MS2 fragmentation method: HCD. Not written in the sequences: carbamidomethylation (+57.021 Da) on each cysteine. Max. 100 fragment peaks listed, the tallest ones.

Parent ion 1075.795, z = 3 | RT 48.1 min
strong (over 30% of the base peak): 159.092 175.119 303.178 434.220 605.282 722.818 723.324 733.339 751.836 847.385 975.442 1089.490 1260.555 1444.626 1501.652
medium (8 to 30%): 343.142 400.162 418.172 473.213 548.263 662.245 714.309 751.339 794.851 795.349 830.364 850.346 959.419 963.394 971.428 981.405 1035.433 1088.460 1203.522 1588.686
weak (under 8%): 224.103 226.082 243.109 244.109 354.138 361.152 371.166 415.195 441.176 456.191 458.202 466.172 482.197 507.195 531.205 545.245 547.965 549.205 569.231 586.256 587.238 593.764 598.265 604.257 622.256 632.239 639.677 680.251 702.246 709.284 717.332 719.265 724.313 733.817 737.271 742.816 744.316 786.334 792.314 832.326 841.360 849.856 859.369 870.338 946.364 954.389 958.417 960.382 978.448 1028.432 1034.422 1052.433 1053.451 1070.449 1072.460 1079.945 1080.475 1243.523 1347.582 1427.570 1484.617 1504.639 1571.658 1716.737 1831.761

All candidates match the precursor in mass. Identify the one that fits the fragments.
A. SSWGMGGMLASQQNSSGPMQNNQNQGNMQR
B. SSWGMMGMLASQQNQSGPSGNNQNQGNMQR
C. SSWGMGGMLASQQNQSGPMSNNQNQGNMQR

Candidate B.

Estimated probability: 0.99
Fragment assignments: y1 at 175.12 | y2 at 303.18 | y3 at 434.22 | y4 at 548.26 | y5 at 605.28 | y6 at 733.34 | y7 at 847.39 | y8 at 975.44 | y9 at 1089.49 | y9++ at 545.25 | y10 at 1203.52 | y11 at 1260.56 | y12 at 1347.58 | y13 at 1444.63 | y13++ at 722.82 | y14 at 1501.65 | y14++ at 751.34 | y15 at 1588.69 | y15++ at 794.85 | y16 at 1716.74 | b3 at 361.15 | b4 at 418.17 | b5 at 549.21 | b6 at 680.25 | b7 at 737.27 | b9 at 981.41 | b10 at 1052.43 | y7-NH3 at 830.36 | y8-NH3 at 958.42 | y9-NH3 at 1072.46 | y10-NH3++ at 593.76 | y11-NH3 at 1243.52 | y11-NH3++ at 622.26 | y13-NH3++ at 714.31 | y14-NH3 at 1484.62 | y14-NH3++ at 742.82 | y15-NH3 at 1571.66 | y15-NH3++ at 786.33 | y16-H2O++ at 849.86 | y18-NH3++ at 971.43 | y19-NH3++ at 1035.43 | b3-H2O at 343.14 | b4-H2O at 400.16 | b5-H2O at 531.21 | b6-H2O at 662.25 | b7-H2O at 719.27 | b9-H2O at 963.39 | b10-H2O at 1034.42 | a7 at 709.28 | internal-QN at 243.11 | internal-WG at 244.11 | internal-QQN at 371.17 | internal-ASQQ at 415.20 | internal-SQQN at 458.20 | immonium W at 159.09 | y13++ iso1 at 723.32 | y14++ iso1 at 751.84 | y15++ iso1 at 795.35